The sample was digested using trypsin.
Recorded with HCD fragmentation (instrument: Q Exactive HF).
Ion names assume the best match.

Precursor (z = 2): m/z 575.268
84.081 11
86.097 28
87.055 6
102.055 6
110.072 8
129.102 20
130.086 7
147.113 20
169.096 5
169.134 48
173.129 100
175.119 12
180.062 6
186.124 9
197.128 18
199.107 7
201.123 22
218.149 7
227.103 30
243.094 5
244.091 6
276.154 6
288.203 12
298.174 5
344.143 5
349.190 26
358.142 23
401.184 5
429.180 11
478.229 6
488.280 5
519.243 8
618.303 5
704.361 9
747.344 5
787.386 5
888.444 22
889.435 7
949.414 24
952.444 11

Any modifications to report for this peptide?
Modifications to report: none.

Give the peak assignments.
147.11 = y1, 276.15 = y2, 519.24 = y4, 618.30 = y5, 747.34 = y6, 949.41 = y8, 201.12 = b2, 129.10 = y1-H2O, 130.09 = y1-NH3, 173.13 = a2, 344.14 = internal DEV, 84.08 = Imm-K-NH3, 86.10 = Imm-L/I, 87.06 = Imm-N, 102.06 = Imm-E

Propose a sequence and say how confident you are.
SISDEVNEEK
Confidence: 0.99

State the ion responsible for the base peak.
Peak at m/z 173.129, assigned a2: the first 2 residues (SI), charge 1+, minus CO.

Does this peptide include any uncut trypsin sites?
Zero.

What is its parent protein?
Large ribosomal subunit protein bL21m (mrpl-21, Q6A575, Caenorhabditis elegans), residues 48 to 57.